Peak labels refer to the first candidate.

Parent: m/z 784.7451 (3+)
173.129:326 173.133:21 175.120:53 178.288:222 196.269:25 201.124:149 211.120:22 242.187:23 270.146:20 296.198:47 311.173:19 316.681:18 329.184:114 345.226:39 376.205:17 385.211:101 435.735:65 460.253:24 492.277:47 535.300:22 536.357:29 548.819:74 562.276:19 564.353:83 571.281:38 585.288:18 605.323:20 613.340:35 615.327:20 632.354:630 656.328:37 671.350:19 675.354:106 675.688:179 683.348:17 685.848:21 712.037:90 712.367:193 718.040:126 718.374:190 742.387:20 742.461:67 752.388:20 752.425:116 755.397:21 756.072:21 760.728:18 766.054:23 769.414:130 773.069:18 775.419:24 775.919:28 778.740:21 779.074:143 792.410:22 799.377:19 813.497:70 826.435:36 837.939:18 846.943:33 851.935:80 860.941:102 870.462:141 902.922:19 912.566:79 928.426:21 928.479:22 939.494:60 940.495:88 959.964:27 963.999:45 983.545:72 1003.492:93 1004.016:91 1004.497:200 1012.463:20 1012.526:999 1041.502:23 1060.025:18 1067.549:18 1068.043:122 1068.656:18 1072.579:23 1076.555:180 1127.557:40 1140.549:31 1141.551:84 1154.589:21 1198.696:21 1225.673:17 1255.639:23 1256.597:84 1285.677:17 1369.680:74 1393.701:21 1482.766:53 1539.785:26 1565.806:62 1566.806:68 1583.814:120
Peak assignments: y1+ = 175.120 | y4+ = 535.300 | y5+ = 632.354 | y5++ = 316.681 | y6+ = 769.414 | y6++ = 385.211 | y7+ = 870.462 | y7++ = 435.735 | y8+ = 983.545 | y8++ = 492.277 | y9++ = 548.819 | y10+ = 1225.673 | y10++ = 613.340 | y15++ = 928.479 | y16++ = 963.999 | y17+++ = 675.354 | y18++ = 1076.555 | y18+++ = 718.040 | b2+ = 201.124 | b3+ = 329.184 | b9+ = 1012.526 | b10+ = 1127.557 | b11+ = 1256.597 | b12+ = 1369.680 | b13+ = 1482.766 | b14+ = 1583.814 | b14++ = 792.410 | b15++ = 860.941 | y5-NH3+ = 615.327 | y6-NH3+ = 752.388 | y17-NH3++ = 1004.016 | y18-H2O++ = 1067.549 | y18-NH3++ = 1068.043 | b3-H2O+ = 311.173 | b14-H2O+ = 1565.806 | b15-H2O++ = 851.935 | a2+ = 173.129 | precursor-H2O+++ = 778.740 | precursor-NH3+++ = 779.074 | y17+++ M+1 = 675.688 | y18+++ M+1 = 718.374 | b14-H2O+ M+1 = 1566.806
Putative peptide: SIQPAMLRDDEILTHPVFNR - 99%
Theoretical neutral mass: 2351.2056 Da
Share of listed intensity explained: 67%
Bonds covered: 13 of 19
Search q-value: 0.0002
Measured neutral mass: 2351.213 Da
Order not fixed by the main ion series: S1-I2, M6-D9, V17-N19

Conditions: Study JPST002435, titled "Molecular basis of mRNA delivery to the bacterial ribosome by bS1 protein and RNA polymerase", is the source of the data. In terms of species, the sample is from Escherichia coli. Whole-cell cross-linking of E. coli, RpoB pull-down, digestion, peptide size-exclusion chromatography fractionation; LC-MS/MS on Orbitrap Fusion Lumos. Experimental condition: fraction: peptide SEC fraction 8. For digestion, trypsin was used. Note that the data were acquired on Orbitrap Fusion Lumos with HCD fragmentation.